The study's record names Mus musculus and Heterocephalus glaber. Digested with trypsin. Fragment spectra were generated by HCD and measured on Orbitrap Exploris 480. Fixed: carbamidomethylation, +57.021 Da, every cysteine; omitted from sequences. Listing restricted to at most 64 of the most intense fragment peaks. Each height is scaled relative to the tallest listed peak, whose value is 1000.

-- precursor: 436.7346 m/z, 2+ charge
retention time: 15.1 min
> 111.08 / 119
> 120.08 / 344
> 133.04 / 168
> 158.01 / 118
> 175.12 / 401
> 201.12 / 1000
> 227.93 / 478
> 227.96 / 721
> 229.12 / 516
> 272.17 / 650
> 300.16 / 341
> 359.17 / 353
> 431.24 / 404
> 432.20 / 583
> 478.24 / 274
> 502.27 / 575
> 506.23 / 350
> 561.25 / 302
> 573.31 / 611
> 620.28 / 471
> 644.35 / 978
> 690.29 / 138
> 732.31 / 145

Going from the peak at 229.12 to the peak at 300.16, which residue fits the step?
The step is 71.04; alanine (A) has residue mass 71.04 and matches it.

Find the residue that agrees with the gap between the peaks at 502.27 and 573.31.
Spacing 71.04 -> alanine (A), residue mass 71.04.

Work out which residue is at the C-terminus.
R = arginine.

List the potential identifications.
DLAAAGAQR - confident, 99%

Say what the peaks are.
175.12: y1, 201.12: a2, 229.12: b2, 300.16: b3, 431.24: y4, 502.27: y5, 573.31: y6, 644.35: y7
Likely co-fragmented peptide: SRDFNEECPR, 3+, precursor 437.19. Ions: 272.17: y2, 359.17: b3, 432.20: y3, 506.23: b4, 561.25: y4, 620.28: b5, 690.29: y5